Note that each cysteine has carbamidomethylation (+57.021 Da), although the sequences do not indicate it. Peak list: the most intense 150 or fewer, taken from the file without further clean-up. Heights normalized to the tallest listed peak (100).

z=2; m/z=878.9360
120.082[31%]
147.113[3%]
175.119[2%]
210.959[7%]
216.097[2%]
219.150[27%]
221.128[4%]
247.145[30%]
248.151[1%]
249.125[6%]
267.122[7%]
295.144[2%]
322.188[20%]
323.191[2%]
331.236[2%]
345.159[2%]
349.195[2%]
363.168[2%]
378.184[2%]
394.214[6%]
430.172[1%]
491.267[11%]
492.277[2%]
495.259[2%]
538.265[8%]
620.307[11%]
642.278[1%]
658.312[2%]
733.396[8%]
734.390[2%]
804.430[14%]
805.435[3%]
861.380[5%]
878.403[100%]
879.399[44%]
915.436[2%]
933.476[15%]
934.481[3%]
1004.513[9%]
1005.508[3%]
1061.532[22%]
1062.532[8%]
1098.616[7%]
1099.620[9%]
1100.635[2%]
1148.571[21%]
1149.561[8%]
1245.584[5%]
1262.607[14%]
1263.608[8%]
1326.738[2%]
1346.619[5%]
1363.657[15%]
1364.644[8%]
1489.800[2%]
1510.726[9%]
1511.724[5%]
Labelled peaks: 147.113 -> y1 +K, 331.236 -> y3 +AI, 491.267 -> y4 +C, 620.307 -> y5 +E, 733.396 -> y6 +L, 804.430 -> y7 +A, 933.476 -> y8 +E, 1004.513 -> y9 +A, 1061.532 -> y10 +G, 1148.571 -> y11 +S, 1262.607 -> y12 +N, 1363.657 -> y13 +T, 1510.726 -> y14 +F, 247.145 -> b2 +VF, 394.214 -> b3 +F, 495.259 -> b4 +T, 1245.584 -> y12-NH3, 1346.619 -> y13-NH3, 219.150 -> a2, 216.097 -> int(TN), 221.128 -> int(FT-CO), 249.125 -> int(FT), 295.144 -> int(FF), 345.159 -> int(CAI), 363.168 -> int(FTN), 120.082 -> imm. F, 248.151 -> b2 isotope, 805.435 -> y7 isotope, 934.481 -> y8 isotope, 1005.508 -> y9 isotope, 1062.532 -> y10 isotope, 1263.608 -> y12 isotope, 1511.724 -> y14 isotope
ID: VFFTNSGAEALECAIK
ID confidence: 99%
Monoisotopic mass: 1755.8502 Da | Cleavages seen: 13 of 15 | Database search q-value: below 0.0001 | Protein: Acetylornithine aminotransferase (argD, Q57F57) | Organism: Brucella abortus

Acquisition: Source species: Brucella abortus. Cells were washed, sonicated in lysis buffer, then proteins were reduced, alkylated and trypsin-digested in solution. Nano-LC C18, 195 min gradient, Q Exactive HF, data-dependent top-15 HCD, label-free quantification with Proteome Discoverer/SEQUEST. Experimental condition: strain: 104-M; material: cells. The sample was digested using trypsin.